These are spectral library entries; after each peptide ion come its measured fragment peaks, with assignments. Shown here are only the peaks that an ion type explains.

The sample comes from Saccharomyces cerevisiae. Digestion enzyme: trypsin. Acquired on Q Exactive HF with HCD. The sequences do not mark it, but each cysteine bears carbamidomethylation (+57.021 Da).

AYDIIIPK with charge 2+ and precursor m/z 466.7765
    101.108   2 (imm. K)
    129.102   13 (y1-H2O)
    130.087   4 (y1-NH3)
    136.076   100 (imm. Y)
    147.113   11 (y1)
    183.150   3 (internal IP-CO)
    199.180   6 (internal II-CO)
    201.124   10 (internal DI-CO)
    207.113   73 (a2)
    211.144   2 (internal IP)
    226.155   11 (y2-H2O)
    227.177   5 (internal II)
    229.118   24 (internal DI)
    235.108   12 (b2)
    244.166   78 (y2)
    251.102   3 (internal YD-CO)
    279.098   8 (internal YD)
    342.202   35 (internal DII)
    350.135   14 (b3)
    357.250   12 (y3)
    392.182   5 (internal YDI)
    435.223   3 (a4)
    455.286   3 (internal DIII)
    463.218   3 (b4)
    470.334   4 (y4)
    505.267   4 (internal YDII)
    583.419   4 (y5)
    698.445   14 (y6)
Match confidence: confident